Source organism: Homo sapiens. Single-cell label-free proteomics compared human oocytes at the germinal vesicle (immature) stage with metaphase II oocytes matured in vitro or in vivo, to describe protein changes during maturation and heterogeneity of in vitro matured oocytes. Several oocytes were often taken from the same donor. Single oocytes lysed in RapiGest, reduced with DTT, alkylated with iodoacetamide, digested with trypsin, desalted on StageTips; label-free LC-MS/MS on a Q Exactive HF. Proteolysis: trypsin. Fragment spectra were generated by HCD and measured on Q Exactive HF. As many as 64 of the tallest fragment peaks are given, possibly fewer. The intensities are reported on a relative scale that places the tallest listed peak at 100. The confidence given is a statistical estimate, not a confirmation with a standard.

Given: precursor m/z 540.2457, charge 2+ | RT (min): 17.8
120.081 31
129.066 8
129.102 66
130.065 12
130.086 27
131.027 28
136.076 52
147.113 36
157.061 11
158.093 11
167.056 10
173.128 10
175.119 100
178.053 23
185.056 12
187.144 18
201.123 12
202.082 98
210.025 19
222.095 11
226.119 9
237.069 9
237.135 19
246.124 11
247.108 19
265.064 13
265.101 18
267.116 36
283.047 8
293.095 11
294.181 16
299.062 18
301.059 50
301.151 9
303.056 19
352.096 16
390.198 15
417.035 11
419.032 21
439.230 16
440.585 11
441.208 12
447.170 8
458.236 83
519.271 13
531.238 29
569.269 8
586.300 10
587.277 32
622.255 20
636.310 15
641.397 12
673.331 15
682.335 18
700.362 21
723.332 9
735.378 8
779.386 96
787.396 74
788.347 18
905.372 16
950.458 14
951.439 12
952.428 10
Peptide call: QYDSFTYR [almost certain, 99%]
Mods: none
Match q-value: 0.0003
Order taken from the database: Q1-Y2, T6-Y7
Peak identities:
120.081 imm. F
136.076 imm. Y
158.093 y1-NH3
175.119 y1
439.230 y3
531.238 precursor-H2O++
569.269 y4-NH3
586.300 y4
673.331 y5
788.347 y6
905.372 b7